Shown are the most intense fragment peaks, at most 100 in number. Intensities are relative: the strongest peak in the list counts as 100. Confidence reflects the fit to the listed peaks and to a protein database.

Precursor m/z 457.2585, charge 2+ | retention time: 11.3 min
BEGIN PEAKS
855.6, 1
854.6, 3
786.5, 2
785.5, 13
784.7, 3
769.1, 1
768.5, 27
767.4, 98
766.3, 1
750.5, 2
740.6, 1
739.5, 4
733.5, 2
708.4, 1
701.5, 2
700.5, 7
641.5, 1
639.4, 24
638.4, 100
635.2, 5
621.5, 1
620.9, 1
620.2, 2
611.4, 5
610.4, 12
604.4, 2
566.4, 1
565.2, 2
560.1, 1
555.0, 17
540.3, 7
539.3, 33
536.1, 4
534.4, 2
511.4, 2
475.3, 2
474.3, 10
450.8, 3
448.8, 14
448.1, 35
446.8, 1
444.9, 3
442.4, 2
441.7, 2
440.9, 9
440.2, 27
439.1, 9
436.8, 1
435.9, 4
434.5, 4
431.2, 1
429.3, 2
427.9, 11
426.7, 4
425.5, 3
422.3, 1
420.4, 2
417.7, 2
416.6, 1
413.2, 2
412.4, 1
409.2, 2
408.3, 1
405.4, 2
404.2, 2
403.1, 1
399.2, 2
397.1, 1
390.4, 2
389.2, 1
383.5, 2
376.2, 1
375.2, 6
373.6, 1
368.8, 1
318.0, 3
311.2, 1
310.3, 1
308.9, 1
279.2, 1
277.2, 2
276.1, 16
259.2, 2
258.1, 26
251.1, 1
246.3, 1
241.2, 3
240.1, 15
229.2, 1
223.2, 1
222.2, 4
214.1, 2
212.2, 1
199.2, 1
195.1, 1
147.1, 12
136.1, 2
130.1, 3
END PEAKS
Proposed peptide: (cam)-RPEVVEK (85%)
Calculated monoisotopic mass: 912.5029 Da
Mass error: -0.5 ppm
Protein match: Transcription elongation factor GreA (greA, A6QHF1)
Residues: 29-35
Organism: Staphylococcus aureus
Explained peaks: 130.1 = y1-NH3, 147.1 = y1, 258.1 = y2-H2O, 276.1 = y2, 375.2 = y3, 376.2 = y3 isotope, 440.2 = b3, 448.1 = p-H2O^2, 474.3 = y4, 475.3 = y4 isotope, 539.3 = b4, 540.3 = b4 isotope, 610.4 = a5, 638.4 = b5, 639.4 = b5 isotope, 700.5 = y6, 701.5 = y6 isotope, 739.5 = a6, 767.4 = b6, 768.5 = b6 isotope

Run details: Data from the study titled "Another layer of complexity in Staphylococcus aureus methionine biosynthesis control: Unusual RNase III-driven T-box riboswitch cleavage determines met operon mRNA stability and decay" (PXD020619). The sample material stems from Staphylococcus aureus subsp. aureus str. Newman. The protease used was trypsin. Peptide fragmentation: CID. Low-resolution MS/MS; allow 0.5 m/z on fragment masses.